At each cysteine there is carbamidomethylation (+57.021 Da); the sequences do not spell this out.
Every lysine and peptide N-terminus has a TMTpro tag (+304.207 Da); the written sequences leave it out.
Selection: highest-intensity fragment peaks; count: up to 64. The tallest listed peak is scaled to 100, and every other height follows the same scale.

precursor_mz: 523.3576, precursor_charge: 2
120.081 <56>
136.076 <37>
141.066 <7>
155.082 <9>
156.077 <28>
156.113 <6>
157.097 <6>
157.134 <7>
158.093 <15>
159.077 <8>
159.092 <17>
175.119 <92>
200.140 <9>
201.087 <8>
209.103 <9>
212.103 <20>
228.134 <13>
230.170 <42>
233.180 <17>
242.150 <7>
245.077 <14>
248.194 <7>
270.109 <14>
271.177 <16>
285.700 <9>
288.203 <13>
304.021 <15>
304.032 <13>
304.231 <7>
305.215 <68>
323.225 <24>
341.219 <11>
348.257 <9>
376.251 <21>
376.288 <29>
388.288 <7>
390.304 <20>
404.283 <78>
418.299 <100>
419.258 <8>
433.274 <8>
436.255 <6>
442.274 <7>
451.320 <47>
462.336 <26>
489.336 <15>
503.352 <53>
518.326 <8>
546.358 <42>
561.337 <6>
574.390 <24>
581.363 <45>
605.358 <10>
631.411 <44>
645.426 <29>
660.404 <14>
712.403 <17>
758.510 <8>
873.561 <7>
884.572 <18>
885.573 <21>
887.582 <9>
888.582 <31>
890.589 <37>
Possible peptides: {"ALGLVIR": 0.45, "VVAALLR": 0.15}
Different peptides fit this precursor.
Observed mass: 1044.701 Da
Interpreted peaks (first sequence): y1 175.12; y2 288.20; b1 376.25; b2 489.34; b3 546.36; b5 758.51; y1-17 158.09; y2-17 271.18; a1 348.26; cleaved tag 305.22

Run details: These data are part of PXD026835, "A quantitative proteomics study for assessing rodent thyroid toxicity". Taxon: Rattus norvegicus. Conditions of this sample: strain: Wistar (RjHan:WI), male; material: liver; fraction: 1. Proteins were proteolysed with trypsin. The fragmentation method was HCD, and the measurements were made on Q Exactive HF.